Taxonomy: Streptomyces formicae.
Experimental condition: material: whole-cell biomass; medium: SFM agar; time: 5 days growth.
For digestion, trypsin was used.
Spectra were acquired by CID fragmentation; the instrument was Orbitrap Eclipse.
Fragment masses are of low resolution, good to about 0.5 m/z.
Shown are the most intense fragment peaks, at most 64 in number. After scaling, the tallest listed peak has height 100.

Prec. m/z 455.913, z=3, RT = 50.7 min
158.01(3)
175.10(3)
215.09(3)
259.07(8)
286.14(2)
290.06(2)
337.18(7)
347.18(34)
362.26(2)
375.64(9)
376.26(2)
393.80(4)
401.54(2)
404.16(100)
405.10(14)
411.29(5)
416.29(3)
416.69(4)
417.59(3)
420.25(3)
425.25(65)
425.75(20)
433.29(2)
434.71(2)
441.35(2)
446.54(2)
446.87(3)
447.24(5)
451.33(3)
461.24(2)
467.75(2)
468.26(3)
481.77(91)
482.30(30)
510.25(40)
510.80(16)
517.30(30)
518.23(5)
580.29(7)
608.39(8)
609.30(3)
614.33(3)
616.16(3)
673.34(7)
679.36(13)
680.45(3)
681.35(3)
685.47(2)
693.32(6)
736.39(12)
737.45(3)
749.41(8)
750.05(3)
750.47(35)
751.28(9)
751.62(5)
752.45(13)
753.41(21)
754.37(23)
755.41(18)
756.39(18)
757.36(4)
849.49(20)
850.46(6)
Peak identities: y1 175.10; y5++ 259.07; y7++ 337.18; y3 347.18; b8++ 375.64; y8++ 393.80; y4 404.16; y4 isotope 405.10; b9++ 425.25; b10++ 481.77; b11++ 510.25; y5 517.30; y5 isotope 518.23; b6 580.29; y7 673.34; b7 693.32; b8 750.47; b8 isotope 751.28; b9 849.49; b9 isotope 850.46
Ranking:
#1 NHGTAVIGVIGGDR	99%
Modified residues: none | Bond coverage: 7 of 13 | Taxon: Streptomyces formicae | Observed mass: 1364.717 Da